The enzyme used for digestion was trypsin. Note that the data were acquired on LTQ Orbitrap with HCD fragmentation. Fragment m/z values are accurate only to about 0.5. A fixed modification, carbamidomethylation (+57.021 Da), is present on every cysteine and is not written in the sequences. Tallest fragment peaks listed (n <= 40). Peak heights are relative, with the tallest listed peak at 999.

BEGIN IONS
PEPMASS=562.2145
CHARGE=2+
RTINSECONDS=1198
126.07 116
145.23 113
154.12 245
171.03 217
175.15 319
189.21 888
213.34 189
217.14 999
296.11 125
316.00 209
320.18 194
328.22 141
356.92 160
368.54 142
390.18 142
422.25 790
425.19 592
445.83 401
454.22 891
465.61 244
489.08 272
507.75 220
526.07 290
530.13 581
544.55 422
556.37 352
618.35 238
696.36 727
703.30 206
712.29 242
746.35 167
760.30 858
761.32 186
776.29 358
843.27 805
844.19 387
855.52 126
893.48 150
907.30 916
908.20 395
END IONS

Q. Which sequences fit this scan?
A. SEM(ox)GM(ox)MSYR, high, 90%; or SEM(ox)GMM(ox)SYR, very low, 10%
The site of the modification is ambiguous.

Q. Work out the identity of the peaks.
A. {"y(1) +R": 175.15, "y(3) +SY": 425.19, "y(4) +M": 556.37, "y(5) +M(ox)": 703.30, "y(6) +G": 760.30, "y(7) +M(ox)": 907.30, "y(7)^2": 454.22, "b(2) +SE": 217.14, "y(2)-H2O": 320.18, "a(2)": 189.21, "y(6) isotope": 761.32, "y(7) isotope": 908.20}

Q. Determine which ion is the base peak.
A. The identity of the m/z 217.14 peak is b(2): the first 2 residues (SE), charge 1+.